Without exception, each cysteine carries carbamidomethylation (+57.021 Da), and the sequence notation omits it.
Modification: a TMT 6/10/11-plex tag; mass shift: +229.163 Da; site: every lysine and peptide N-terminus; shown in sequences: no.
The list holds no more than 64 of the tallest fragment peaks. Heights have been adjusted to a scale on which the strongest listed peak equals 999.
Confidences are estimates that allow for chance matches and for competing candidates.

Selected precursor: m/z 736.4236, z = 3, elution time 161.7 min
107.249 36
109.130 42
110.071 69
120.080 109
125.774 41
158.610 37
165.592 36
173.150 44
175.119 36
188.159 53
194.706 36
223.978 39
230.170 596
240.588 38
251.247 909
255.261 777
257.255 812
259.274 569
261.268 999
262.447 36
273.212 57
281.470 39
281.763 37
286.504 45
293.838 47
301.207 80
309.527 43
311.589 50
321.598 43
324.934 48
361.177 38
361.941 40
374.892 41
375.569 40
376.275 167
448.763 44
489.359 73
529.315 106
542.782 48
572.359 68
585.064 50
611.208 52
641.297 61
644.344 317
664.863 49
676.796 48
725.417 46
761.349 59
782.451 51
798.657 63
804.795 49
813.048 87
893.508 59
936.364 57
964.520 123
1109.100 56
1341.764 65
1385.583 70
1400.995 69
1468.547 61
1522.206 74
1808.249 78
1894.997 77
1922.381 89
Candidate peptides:
#1 ALDDIKESMQELK (prob. 90%)
Mods: only the fixed ones | Formula: C88[13C]12H170N19[15N]3O30S | Error: +0.1 ppm | Bond coverage: 5 of 12 | Source protein: Oligoribonuclease (MGAL_10B022539, A0A8B6H775) | Taxon: Mytilus galloprovincialis | Neutral mass: 2206.249 Da
Explained peaks:
cleaved tag: 230.170
b4: 644.344
y1: 376.275
b3: 529.315
b1: 301.207
y2: 489.359
a1: 273.212

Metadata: The sample was sourced from Mytilus galloprovincialis. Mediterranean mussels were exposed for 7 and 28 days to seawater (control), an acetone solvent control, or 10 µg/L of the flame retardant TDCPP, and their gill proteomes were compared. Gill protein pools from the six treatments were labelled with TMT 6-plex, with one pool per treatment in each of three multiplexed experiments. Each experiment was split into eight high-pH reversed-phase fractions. Experimental condition: run type: fraction series; material: gills; mixed conditions: control, solvent control (acetone) and TDCPP 10 µg/L at 7 and 28 days; extract: high pH reversed-phase peptide fraction; fraction: fraction 5. enzyme=trypsin. Recorded on LTQ Orbitrap Elite.